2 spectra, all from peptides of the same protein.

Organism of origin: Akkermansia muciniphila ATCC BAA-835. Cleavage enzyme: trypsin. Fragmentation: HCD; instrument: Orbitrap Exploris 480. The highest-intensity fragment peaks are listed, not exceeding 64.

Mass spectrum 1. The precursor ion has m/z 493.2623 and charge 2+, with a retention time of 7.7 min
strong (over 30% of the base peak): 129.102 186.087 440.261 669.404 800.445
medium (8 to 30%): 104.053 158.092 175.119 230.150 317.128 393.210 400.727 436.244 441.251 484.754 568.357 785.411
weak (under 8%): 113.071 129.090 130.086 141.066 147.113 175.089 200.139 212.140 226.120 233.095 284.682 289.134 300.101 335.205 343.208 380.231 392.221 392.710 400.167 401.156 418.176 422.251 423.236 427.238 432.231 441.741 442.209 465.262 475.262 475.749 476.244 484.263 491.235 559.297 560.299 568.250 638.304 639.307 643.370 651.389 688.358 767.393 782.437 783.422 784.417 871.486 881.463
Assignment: NAMTKPPAR (prob. 0.90)
Peak identities:
  104.053 immonium M
  158.092 a2
  175.119 y1
  186.087 b2
  212.140 int(TK-H2O)
  230.150 int(TK)
  233.095 int(MT)
  284.682 y5(2+)
  289.134 a3
  300.101 b3-NH3
  317.128 b3
  335.205 y6(2+)
  343.208 y3
  400.167 b4-H2O
  400.727 y7(2+)
  418.176 b4
  422.251 y4-H2O
  423.236 y4-NH3
  427.238 y8-H2O(2+)
  436.244 y8(2+)
  440.261 y4
  484.263 precursor-H2O(2+)
  484.754 precursor-NH3(2+)
  568.357 y5
  651.389 y6-H2O
  669.404 y6
  782.437 y7-H2O
  783.422 y7-NH3
  800.445 y7
  871.486 y8

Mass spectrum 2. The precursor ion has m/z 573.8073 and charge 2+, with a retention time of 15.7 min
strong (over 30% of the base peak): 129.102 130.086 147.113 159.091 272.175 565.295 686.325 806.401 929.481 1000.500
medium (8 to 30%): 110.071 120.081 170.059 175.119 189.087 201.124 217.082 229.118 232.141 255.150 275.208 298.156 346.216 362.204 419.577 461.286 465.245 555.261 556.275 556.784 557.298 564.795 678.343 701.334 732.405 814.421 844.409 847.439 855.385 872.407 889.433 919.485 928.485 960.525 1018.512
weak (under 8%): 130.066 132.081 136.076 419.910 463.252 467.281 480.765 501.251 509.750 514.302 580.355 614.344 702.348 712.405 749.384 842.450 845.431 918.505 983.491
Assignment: WIDRDWKK (prob. 0.99)
Peak identities:
  129.102 y1-H2O
  130.086 y1-NH3
  147.113 y1
  159.091 immonium W
  201.124 int(ID-CO)
  229.118 int(ID)
  272.175 a2
  275.208 y2
  461.286 y3
  480.765 y7(2+)
  564.795 precursor-H2O(2+)
  565.295 precursor-NH3(2+)
  686.325 b5
  844.409 a6
  847.439 y6
  855.385 b6-NH3
  872.407 b6
  960.525 y7
  1000.500 b7

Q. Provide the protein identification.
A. DNA topoisomerase (Amuc_0898, B2UQJ6).

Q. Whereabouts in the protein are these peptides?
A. WIDRDWKK (242-249), NAMTKPPAR (491-499).

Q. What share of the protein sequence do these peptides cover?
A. They cover 2% of the protein, 17 of its 869 residues.